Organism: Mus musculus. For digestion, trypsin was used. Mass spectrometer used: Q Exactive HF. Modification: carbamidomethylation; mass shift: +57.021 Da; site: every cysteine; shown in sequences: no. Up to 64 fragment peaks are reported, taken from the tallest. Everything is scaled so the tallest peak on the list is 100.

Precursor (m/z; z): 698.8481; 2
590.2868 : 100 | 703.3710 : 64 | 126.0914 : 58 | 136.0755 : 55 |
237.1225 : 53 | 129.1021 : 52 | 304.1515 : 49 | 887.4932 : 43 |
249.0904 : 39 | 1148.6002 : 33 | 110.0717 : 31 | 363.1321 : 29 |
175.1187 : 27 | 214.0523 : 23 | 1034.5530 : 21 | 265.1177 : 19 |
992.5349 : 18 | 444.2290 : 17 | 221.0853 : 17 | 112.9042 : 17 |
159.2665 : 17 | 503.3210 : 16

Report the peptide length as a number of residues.
12 residues long.

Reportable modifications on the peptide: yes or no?
Yes, it is modified: oxidation on M2 and propionylation on K5.

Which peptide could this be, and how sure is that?
1. TM(+15.99)NFK(+56.03)IGGATER (fairly high)

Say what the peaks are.
175.12 is y1; 590.29 is y6; 703.37 is y7; 887.49 is y8; 1034.55 is y9; 1148.60 is y10; 249.09 is b2; 363.13 is b3

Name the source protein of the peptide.
Fumarate hydratase, mitochondrial (Fh, P97807), residues 73 to 84.

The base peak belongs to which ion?
The ion y6 accounts for m/z 590.2868: the last 6 residues (GGATER), charge 1+.

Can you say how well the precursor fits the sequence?
Theory gives m/z 698.8481; the error is then 0.0 ppm.

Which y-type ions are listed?
y1, y6, y7, y8, y9 and y10.